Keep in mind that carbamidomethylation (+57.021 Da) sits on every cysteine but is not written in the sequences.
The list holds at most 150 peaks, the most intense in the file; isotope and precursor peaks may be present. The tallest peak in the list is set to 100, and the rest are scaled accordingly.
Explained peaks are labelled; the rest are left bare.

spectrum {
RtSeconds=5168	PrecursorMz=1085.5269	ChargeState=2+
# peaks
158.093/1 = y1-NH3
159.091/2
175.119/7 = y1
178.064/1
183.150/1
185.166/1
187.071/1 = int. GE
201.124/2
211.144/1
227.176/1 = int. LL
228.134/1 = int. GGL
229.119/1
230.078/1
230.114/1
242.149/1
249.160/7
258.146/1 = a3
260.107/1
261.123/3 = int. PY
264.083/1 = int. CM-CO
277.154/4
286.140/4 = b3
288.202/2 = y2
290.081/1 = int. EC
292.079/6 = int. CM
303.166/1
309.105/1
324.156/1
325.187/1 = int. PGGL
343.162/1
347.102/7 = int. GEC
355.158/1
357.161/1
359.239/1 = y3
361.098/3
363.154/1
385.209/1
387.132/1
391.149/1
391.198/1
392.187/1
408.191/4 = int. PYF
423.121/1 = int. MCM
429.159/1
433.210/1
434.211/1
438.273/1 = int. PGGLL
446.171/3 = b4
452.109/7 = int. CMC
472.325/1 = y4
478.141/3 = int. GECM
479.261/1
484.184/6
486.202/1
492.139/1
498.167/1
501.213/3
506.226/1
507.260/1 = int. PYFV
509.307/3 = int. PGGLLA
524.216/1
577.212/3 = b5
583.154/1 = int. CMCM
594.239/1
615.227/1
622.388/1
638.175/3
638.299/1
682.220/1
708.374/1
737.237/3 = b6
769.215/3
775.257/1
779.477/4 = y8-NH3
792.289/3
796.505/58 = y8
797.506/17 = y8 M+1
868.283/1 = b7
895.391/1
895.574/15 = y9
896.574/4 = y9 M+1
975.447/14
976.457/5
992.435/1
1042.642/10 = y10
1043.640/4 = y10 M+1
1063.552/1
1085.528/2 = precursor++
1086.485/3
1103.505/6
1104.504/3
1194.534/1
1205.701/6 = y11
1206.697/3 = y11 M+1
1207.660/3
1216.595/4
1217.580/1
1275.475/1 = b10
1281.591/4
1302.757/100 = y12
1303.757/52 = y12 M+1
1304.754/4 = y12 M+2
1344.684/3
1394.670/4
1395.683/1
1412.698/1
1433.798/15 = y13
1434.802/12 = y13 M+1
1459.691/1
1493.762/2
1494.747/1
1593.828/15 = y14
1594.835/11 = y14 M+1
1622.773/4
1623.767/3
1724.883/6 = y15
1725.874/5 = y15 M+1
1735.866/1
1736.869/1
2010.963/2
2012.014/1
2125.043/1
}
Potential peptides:
1. VGECMCMPYFVPGGLLALR (confidence 0.90)
Modifications: only the fixed ones
Molecular formula: C96H152N24O25S4
Precursor error: +6.9 ppm
Intensity explained: 73%
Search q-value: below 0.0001
From protein: Cornifelin (DPMN_054668, A0A9D4CQT2)
Stretches of unproven order: V1-E3, P12-L15
Probable second peptide in the scan: LYNDLQDGLVIFQLYDKIQPGCVNWSR/3 at m/z 1085.54, with b2 277.154, b3 391.198, b4 506.226, y8 975.447, y9 1103.505, y10 1216.595, y11 1344.684, y13 1622.773, y14 1735.866

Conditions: The origin of the sample is Dreissena polymorpha. Enzymatic digestion was performed using trypsin. These spectra were measured on Q Exactive.